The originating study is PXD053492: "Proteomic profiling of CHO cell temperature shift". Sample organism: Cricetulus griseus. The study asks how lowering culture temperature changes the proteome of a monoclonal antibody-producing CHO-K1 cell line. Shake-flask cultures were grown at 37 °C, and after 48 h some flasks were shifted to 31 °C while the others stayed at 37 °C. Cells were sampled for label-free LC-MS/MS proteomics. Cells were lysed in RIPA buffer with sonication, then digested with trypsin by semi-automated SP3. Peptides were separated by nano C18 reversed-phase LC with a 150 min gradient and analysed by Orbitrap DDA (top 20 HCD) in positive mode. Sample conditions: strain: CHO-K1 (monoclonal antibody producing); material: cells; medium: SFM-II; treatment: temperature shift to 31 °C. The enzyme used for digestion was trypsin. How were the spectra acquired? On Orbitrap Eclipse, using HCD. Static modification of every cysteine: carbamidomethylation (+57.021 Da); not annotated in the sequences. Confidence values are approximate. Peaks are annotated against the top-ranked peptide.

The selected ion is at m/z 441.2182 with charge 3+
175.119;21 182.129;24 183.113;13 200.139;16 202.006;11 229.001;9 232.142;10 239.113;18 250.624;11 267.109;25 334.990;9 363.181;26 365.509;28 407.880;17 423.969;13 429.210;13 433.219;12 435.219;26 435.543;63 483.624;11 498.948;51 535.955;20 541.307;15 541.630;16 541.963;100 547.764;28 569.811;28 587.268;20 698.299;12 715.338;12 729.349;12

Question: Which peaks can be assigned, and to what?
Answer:
ion	m/z
y1 +R	175.119
y2 +G	232.142
y3 +M	363.181
y4²⁺ +H	250.624
y5 +S	587.268
y6 +Q	715.338
y9²⁺ +HEI	547.764
y9³⁺	365.509
y6-NH3	698.299
b4-NH3²⁺	239.113
a2	200.139
precursor-H2O³⁺	435.219
precursor-NH3³⁺	435.543

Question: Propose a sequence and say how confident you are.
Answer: QVHEIQSHMGR 99%